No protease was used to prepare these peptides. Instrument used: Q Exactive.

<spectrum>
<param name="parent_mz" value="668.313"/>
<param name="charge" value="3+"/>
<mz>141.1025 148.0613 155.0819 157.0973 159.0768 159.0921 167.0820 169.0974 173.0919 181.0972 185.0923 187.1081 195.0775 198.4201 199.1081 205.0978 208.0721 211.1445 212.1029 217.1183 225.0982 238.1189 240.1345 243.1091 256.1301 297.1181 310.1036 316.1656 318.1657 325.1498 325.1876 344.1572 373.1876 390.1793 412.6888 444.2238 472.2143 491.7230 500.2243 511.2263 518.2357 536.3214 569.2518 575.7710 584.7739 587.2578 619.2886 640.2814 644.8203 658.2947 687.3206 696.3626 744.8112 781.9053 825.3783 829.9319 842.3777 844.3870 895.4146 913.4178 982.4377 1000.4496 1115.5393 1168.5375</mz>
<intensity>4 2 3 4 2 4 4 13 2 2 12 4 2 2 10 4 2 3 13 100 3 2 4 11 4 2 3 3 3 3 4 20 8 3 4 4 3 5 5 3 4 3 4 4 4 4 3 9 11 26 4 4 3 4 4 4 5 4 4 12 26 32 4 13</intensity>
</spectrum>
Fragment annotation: 141.10 internal-AP-CO | 157.10 internal-PS-CO | 159.08 internal-GT | 167.08 internal-PS-H2O | 169.10 internal-AP | 185.09 internal-PS | 199.11 y2-H2O | 205.10 b2 | 217.12 y2 | 225.10 internal-HS | 238.12 internal-SAP-H2O | 243.11 internal-NQ | 256.13 internal-SAP | 316.17 internal-PAF | 318.17 y3 | 344.16 internal-NQT | 373.19 internal-PAFG | 390.18 internal-FGAN | 412.69 b9-H2O 2+ | 444.22 internal-PAFGA | 491.72 b11-H2O 2+ | 500.22 b5 | 569.25 b6-H2O | 575.77 b13-H2O 2+ | 584.77 b13 2+ | 587.26 b6 | 619.29 y20 3+ | 640.28 b7-H2O | 658.29 b7 | 842.38 b9 | 895.41 b10-H2O | 913.42 b10 | 982.44 b11-H2O | 1000.45 b11 | 1168.54 b13
Call: FGTGHSAPSASPAFGANQTPT
P(correct): 99%
Mods: none
Chemical formula: C87H127N25O30
Monoisotopic mass: 2001.9181 Da
Bonds covered: 11 of 20
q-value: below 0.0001
Protein match: Nuclear pore complex protein Nup153 (Nup153, E9Q3G8)
Taxon: Mus musculus
Precursor neutral mass: 2001.917 Da
Order taken from the database: T3-H5, P8-S9, P12-A13, F14-Q18, P20-T21